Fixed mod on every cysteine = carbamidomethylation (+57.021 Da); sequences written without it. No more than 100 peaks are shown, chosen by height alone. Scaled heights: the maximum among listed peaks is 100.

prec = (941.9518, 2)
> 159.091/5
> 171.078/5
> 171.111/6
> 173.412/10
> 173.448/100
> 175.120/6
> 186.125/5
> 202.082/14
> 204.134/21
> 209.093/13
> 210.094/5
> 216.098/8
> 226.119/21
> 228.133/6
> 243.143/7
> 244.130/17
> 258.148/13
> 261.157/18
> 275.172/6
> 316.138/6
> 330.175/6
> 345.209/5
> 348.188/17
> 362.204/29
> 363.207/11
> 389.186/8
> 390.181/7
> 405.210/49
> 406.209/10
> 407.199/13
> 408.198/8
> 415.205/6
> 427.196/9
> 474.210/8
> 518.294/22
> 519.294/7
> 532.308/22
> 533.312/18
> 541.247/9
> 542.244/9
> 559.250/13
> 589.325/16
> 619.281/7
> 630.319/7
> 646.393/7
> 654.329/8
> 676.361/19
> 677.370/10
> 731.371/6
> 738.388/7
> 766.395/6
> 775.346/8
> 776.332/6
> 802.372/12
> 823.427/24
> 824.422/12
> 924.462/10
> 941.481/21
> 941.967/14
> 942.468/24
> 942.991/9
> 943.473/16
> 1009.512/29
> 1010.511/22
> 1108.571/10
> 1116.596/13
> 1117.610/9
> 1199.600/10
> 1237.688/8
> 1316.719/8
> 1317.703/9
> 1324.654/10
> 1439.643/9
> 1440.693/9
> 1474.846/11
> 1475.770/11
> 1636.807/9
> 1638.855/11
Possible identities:
#1 NSNKDSEVWFSAIGSGGK	confident, 99%
Elemental formula: C81H123N23O29
Backbone bonds with an ion: 12 of 17
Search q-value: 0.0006
Source protein: Autotransporter beta-domain protein (HMPREF0397_2106, D5RFX1)
Position in protein: 113-130
Protein's organism: Fusobacterium nucleatum
Observed mass: 1881.889 Da
Identified fragments: immonium W at 159.091, y(2)-H2O at 186.125, b(2) at 202.082, y(2) at 204.134, y(3)-H2O at 243.143, y(3)-NH3 at 244.130, y(3) at 261.157, y(4)-H2O at 330.175, y(4) at 348.188, y(5) at 405.210, b(4)-NH3 at 427.196, y(6) at 518.294, y(6) isotope at 519.294, b(5) at 559.250, y(7) at 589.325, y(8) at 676.361, y(8) isotope at 677.370, y(9) at 823.427, y(10) at 1009.512, y(10) isotope at 1010.511, y(11) at 1108.571, y(13) at 1324.654

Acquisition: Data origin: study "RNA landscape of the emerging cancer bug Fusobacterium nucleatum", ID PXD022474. Taxon: Fusobacterium nucleatum subsp. nucleatum ATCC 23726. Conditions of this sample: strain: ATCC 23726. Protein cleavage by trypsin. The measurements used Orbitrap Fusion as the mass spectrometer and HCD for fragmentation.